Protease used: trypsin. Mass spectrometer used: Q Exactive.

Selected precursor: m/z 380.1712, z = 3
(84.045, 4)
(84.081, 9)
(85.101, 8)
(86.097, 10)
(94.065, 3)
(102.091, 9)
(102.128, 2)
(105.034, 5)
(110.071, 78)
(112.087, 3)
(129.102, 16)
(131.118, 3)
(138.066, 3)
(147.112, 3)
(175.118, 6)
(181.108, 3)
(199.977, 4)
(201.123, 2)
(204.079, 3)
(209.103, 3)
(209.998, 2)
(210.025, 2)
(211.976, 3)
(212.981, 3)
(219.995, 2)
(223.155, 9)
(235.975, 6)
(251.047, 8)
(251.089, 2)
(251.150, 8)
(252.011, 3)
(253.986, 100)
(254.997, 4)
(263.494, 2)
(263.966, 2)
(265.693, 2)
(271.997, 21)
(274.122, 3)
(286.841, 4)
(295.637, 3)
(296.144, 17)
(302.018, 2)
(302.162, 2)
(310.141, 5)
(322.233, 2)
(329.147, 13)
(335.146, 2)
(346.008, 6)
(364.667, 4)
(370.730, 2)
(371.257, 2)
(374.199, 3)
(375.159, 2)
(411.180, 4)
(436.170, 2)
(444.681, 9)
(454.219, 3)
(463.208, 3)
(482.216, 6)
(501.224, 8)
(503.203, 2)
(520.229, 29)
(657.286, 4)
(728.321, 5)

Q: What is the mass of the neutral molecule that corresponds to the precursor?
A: It is 1137.492 Da, since (m/z − 1.00728) × 3 gives that value.

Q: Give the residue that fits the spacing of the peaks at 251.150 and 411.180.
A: The gap is 160.030, which matches cysteine (C) with carbamidomethylation, residue mass 160.031.

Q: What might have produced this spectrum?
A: HLC[Carbamidomethyl]AHGQC[Carbamidomethyl]R
Match confidence: 99%

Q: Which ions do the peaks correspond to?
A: {"H immonium": 110.07, "y4": 520.23, "y5^2": 329.15, "L/I immonium": 86.10, "y7^2": 444.68, "a2": 223.16, "b2": 251.15, "y8^2": 501.22, "y1": 175.12, "b4": 482.22, "y6": 728.32, "b5^2": 310.14, "Q-NH3 immonium": 84.05, "y5": 657.29, "b3": 411.18, "y6^2": 364.67, "y3": 463.21, "internal AH": 209.10, "a4": 454.22, "R-NH3 immonium": 112.09, "internal LC[Carbamidomethyl]": 274.12, "internal AH-CO": 181.11, "y7-NH3^2": 436.17, "y2": 335.15, "y4-NH3": 503.20}

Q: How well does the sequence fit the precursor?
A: Calculated m/z 380.1713 implies an error of -0.2 ppm.

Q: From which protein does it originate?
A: Latent-transforming growth factor beta-binding protein 1 (LTBP1, Q14766, Homo sapiens), residues 1128 to 1136.

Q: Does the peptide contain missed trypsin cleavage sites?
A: None.